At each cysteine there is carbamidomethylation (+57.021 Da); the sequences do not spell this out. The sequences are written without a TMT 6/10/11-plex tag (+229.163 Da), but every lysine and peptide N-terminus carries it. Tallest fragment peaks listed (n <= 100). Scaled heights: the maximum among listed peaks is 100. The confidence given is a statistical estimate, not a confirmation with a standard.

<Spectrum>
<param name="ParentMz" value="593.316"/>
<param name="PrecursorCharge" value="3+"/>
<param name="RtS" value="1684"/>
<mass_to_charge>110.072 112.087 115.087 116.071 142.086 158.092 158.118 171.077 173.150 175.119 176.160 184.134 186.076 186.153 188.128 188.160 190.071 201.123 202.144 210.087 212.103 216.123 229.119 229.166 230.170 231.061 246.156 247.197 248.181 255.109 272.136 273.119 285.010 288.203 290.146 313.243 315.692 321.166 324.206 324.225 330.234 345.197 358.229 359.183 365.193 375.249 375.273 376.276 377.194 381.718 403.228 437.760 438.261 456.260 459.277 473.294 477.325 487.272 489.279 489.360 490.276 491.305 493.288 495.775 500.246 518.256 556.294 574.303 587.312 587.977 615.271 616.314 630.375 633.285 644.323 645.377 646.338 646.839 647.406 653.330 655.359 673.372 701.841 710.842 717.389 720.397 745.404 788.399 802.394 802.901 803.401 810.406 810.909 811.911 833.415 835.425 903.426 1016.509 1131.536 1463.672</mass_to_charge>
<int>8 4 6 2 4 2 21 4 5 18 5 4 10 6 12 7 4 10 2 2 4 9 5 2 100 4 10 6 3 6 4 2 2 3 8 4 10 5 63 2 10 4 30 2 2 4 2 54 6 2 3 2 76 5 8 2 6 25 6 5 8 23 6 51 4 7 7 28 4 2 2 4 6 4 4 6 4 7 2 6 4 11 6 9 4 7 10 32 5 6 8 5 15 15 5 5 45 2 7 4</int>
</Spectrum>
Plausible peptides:
1. QESVDDLDRDK (99%)
Modified residues: only the fixed ones
Chemical formula: C68[13C]8H126N18[15N]2O28
Monoisotopic mass: 1776.9260 Da
Share of listed intensity explained: 65%
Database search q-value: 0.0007
Protein: Microtubule-associated serine/threonine-protein kinase 4 (Mast4, Q811L6)
Residues: 1519-1529
Taxon: Mus musculus
Residues the ladder does not order: none
Marked peaks: 112.087 immonium R-NH3; 201.123 internal DL-CO; 229.119 internal DL; 230.170 cleaved tag; 231.061 internal DD; 246.156 y_2²⁺; 272.136 internal DR; 315.692 y_3-NH3²⁺; 324.206 y_3²⁺; 330.234 a_1; 358.229 b_1; 376.276 y_1; 381.718 y_4²⁺; 438.261 y_5²⁺; 459.277 a_2; 473.294 y_2-H2O; 487.272 b_2; 491.305 y_2; 495.775 y_6²⁺; 500.246 internal DLDR; 556.294 b_3-H2O; 574.303 b_3; 587.312 precursor-H2O³⁺; 630.375 y_3-NH3; 644.323 b_9²⁺; 645.377 a_4; 646.338 y_9²⁺; 647.406 y_3; 655.359 b_4-H2O; 673.372 b_4; 701.841 b_10²⁺; 745.404 y_4-NH3; 788.399 b_5; 903.426 b_6; 1016.509 b_7; 1131.536 b_8

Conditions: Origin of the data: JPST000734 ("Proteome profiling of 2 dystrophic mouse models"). Source organism: Mus musculus. The sample: strain: C57BL/6 background; material: tibialis anterior muscle; health: mixed: healthy and Duchenne muscular dystrophy models; time: 80 weeks of age; multiplexed genotypes: wild type, mdx, mdx52 (3 mice each); fraction: IEF fraction 20. Enzymatic digestion was performed using trypsin. Fragment spectra were generated by HCD and measured on Q Exactive.